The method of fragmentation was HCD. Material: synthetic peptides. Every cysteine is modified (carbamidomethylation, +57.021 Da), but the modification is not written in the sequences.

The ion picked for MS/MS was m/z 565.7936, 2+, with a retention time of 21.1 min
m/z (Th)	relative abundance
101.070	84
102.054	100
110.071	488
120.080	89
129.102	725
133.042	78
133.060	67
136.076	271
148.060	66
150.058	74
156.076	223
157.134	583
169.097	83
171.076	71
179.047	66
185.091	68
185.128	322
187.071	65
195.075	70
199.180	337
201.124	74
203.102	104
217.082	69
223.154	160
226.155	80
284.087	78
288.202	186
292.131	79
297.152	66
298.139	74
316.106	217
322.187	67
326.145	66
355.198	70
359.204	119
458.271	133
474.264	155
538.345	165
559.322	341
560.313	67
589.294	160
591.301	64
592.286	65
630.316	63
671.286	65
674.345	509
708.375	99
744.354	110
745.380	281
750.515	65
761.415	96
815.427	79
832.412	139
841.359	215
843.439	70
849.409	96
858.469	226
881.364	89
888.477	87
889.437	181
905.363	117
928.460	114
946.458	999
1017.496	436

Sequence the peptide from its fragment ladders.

Given a precursor m/z of 565.7936 and a charge of 2+, the neutral mass equals 1129.573 Da.

The y series goes from the C-terminus, and its starting value is water plus a proton (19.018):
y2 203.102: +184.084 = possibly P + S
y3 359.204: +156.102 = R
y4 458.271: +99.067 = V
y5 559.322: +101.051 = T
y6 674.345: +115.023 = D
y7 745.380: +71.035 = A
y8 832.412: +87.032 = S
y9 889.437: +57.025 = G
y10 946.458: +57.021 = G
y11 1017.496: +71.038 = A
Intact peptide (MH+) less the final y ion: 113.08 = L/I

That gives LAGGSADTVR(184.084 Da); these steps do not settle the rest. Mass does not tell L from I, so L stands for either.

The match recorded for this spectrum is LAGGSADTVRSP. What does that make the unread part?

SP accounts for the 184.084 gap (calc. 184.085).
Its calculated mass is 1129.573 Da, and the precursor gives 1129.573.

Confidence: 99%
Ions assigned: y_10 (946.458) | a_2 (157.134) | y_6 (674.345) | y_11 (1017.496) | y_5 (559.322) | b_2 (185.128) | y_7 (745.380) | y_9 (889.437) | y_8 (832.412) | y_4 (458.271) | y_3 (359.204) | y_2 (203.102) | int(TV) (201.124) | int(DT) (217.082) | y_2-H2O (185.091) | int(AD) (187.071)